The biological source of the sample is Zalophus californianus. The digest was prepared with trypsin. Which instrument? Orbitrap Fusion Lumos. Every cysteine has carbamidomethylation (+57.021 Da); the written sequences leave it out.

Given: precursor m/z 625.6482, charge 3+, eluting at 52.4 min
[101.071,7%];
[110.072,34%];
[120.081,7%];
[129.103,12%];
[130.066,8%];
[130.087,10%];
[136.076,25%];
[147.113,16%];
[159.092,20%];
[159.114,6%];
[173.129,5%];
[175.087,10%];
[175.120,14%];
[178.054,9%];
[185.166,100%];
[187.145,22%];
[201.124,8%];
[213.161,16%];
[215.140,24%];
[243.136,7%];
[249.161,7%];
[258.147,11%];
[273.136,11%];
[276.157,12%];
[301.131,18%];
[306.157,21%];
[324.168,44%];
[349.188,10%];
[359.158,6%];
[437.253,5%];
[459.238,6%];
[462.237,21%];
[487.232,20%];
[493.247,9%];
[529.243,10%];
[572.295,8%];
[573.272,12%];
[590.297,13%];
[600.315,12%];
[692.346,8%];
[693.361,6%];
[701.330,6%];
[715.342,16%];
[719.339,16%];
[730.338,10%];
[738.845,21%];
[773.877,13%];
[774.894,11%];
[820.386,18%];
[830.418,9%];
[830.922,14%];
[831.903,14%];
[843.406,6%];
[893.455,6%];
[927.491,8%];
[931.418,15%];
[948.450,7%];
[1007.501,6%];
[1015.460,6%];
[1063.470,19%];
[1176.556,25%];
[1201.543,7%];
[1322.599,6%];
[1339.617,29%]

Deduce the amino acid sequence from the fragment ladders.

The precursor's neutral mass is 1873.923 Da, given m/z 625.6482 and charge 3+.

y series from the C-terminal end, starting value H2O + H+ (19.018):
y1 147.113: +128.095 = K
y2 276.157: +129.044 = E
y3 462.237: +186.080 = W
y4 590.297: +128.060 = Q
y5 719.339: +129.042 = E
y6 820.386: +101.047 = T
y7 948.450: +128.064 = Q
y8 1063.470: +115.020 = D
y9 1176.556: +113.086 = L/I
y10 1339.617: +163.061 = Y
The whole peptide (MH+) lies 535.31 above the last y ion, matching a stretch of undetermined residues

Starting from a proton (1.007), the b series reads from the N-terminus:
b2 213.161: +212.154 = a gap, perhaps L/I + V
b 927.491: +714.330 = a stretch of undetermined residues

Between the cleavages of b 213.161 and y 1339.617, by the precursor mass: 323.16 = a stretch of undetermined residues

These singly charged ions give only part of the sequence: <212.154><323.16>YLDQTEQWEK. L is written for L/I.

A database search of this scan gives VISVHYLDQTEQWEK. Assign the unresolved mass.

Gap 212.154 -> VI (212.152)
Gap 323.16 -> SVH (323.159)
The peptide's calculated mass is 1873.921 Da.

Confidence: 0.99
Peak assignments: 101.07 [immonium Q], 110.07 [immonium H], 129.10 [y1-H2O], 130.09 [y1-NH3], 136.08 [immonium Y], 147.11 [y1], 159.09 [immonium W], 173.13 [int(IS-CO)], 185.17 [a2], 201.12 [int(IS)], 213.16 [b2], 258.15 [y2-H2O], 273.14 [int(HY-CO)], 276.16 [y2], 301.13 [int(HY)], 306.16 [int(SVH-H2O)], 324.17 [int(SVH)], 359.16 [int(QTE)], 437.25 [int(ISVH)], 462.24 [y3], 487.23 [int(SVHY)], 529.24 [int(HYLD)], 573.27 [y4-NH3], 590.30 [y4], 701.33 [y5-H2O], 719.34 [y5], 730.34 [y11-NH3++], 738.85 [y11++], 820.39 [y6], 831.90 [y13++], 927.49 [b8], 931.42 [y7-NH3], 948.45 [y7], 1063.47 [y8], 1176.56 [y9], 1322.60 [y10-NH3], 1339.62 [y10]